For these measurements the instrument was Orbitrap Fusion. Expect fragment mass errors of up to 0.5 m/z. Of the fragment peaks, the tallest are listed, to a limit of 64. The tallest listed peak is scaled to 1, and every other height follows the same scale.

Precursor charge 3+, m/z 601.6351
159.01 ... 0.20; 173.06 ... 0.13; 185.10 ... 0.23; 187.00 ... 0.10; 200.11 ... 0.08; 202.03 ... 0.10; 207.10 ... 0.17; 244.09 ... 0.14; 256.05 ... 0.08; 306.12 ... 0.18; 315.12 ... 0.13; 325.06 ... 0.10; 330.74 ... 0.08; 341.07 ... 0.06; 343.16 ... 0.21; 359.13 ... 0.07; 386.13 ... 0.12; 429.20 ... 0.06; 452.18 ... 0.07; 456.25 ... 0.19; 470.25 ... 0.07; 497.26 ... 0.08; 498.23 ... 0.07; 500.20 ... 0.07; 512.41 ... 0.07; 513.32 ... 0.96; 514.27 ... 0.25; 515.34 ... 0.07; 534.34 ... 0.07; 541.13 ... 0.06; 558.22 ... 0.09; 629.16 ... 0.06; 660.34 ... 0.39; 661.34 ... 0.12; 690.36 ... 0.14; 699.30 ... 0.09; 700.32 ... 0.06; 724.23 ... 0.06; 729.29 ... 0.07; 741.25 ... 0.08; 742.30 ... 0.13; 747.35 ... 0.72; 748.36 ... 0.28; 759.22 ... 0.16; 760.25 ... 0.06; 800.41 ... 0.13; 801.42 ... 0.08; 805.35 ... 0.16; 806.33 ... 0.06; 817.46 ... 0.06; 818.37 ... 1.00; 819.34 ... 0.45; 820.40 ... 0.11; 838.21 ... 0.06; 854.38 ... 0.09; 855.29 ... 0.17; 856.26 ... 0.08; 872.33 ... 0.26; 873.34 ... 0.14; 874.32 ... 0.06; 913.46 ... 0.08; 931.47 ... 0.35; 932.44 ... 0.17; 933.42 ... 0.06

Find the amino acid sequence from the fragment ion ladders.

The precursor ion at m/z 601.6351 carries charge 3+, so its neutral mass is 1801.883 Da.

y-ion ladder, read starting at the C-terminus, from H2O plus a proton (19.018):
y ion 185.10: +166.08 = residues left unassigned
y ion 256.05: +70.95 = A
y ion 343.16: +87.11 = S
y ion 456.25: +113.09 = L/I
y ion 513.32: +57.07 = G
y ion 660.34: +147.02 = F
y ion 747.35: +87.01 = S
y ion 818.37: +71.02 = A
y ion 931.47: +113.10 = L/I
From the last y ion to the whole peptide (MH+): 871.42 = residues left unassigned

The b series goes from the N-terminus, and its starting value is a proton (1.007):
b2 173.06: +172.05 = a gap consistent with A + T, or D + G
b3 244.09: +71.03 = A
b4 359.13: +115.04 = D
b6 558.22: +199.09 = a gap consistent with A + K/Q
b8 759.22: +201.00 = a gap consistent with N + S
b9 872.33: +113.11 = L/I

What the steps support is {172.05}AD{199.09}{201.00}LLASFGLSA{166.08}; they leave the rest open. L = Leu or Ile.

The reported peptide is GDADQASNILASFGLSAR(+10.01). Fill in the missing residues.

- GD: calculated 172.048, observed 172.05
- QA: calculated 199.096, observed 199.09
- SN: calculated 201.075, observed 201.00
- R(+10.01): calculated 166.109, observed 166.08
Total: 1801.883 Da calculated, 1801.883 Da from the precursor.

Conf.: secure, 99%
Annotated peaks:
y8 818.37
y5 513.32
y7 747.35
y8 isotope 819.34
y6 660.34
y9 931.47
y7 isotope 748.36
b9 872.33
y5 isotope 514.27
y1 185.10
y3 343.16
y4 456.25
y9 isotope 932.44
b8 759.22
b3 244.09
y8-H2O 800.41
b2 173.06
y6 isotope 661.34
b6 558.22
b9-H2O 854.38
b8-H2O 741.25
y9-H2O 913.46
y6^2+ 330.74
y2 256.05
b4 359.13
y7-H2O 729.29
b8 isotope 760.25
b4-H2O 341.07
b6-NH3 541.13